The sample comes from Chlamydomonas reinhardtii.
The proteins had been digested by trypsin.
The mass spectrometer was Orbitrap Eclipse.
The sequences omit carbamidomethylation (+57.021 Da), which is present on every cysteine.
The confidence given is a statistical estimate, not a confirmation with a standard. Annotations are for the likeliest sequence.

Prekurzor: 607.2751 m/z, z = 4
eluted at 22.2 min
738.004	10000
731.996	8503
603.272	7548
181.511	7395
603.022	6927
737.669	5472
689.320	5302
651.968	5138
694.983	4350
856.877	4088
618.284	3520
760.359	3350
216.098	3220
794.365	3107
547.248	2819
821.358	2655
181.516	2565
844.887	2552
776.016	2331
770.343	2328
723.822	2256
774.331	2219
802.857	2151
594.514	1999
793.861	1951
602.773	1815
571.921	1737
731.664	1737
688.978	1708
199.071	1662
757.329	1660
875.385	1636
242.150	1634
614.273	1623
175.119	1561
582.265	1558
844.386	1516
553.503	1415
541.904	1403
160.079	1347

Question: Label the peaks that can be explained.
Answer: 175.12 [y(1) +R] | 547.25 [y(4) +ENE] | 618.28 [y(5) +A] | 689.32 [y(6) +A] | 760.36 [y(7) +A] | 875.39 [y(8) +D] | 757.33 [y(13)++] | 821.36 [y(14)++ +Q] | 856.88 [y(15)++ +A] | 614.27 [y(16)+++ +Q] | 651.97 [y(17)+++ +L] | 694.98 [y(18)+++ +E] | 737.67 [y(19)+++ +Q] | 553.50 [y(19)++++] | 216.10 [b(2) +TN] | 199.07 [b(2)-NH3] | 602.77 [prec-H2O++++] | 603.02 [prec-NH3++++] | 242.15 [internal-LQ] | 603.27 [prec-NH3++++ isotope] | 738.00 [y(19)+++ isotope]

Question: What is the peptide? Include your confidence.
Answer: TNQELQAQEDKEHDAAAENER
Reliability: high